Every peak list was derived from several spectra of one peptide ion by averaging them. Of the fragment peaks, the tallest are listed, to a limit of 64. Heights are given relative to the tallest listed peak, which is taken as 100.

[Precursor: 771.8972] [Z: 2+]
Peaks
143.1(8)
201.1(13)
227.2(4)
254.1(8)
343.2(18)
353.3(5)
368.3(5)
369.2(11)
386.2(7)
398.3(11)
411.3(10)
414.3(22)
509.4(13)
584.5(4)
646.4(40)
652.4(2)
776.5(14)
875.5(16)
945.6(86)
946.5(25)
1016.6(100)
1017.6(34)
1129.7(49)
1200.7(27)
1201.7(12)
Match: EAAAALAAVESQQQR
P(correct): 90%
Other possibilities: none close
PTMs: none | Monoisotopic mass: 1541.7798 Da | Intensity explained: 84%
Explained peaks: b2 = 201.1, b3-18 = 254.1, b4 = 343.2, a5 = 386.2, b5 = 414.3, b6-18 = 509.4, y5 = 646.4, b8-17 = 652.4, y8 = 945.6, y8 iso1 = 946.5, y9 = 1016.6, y9 iso1 = 1017.6, y10 = 1129.7, y11 = 1200.7, y11 iso1 = 1201.7

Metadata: The sample under study is from Zea mays. Precursor fragmentation: HCD. Fragments were measured at unit resolution, so match them within 0.5 m/z.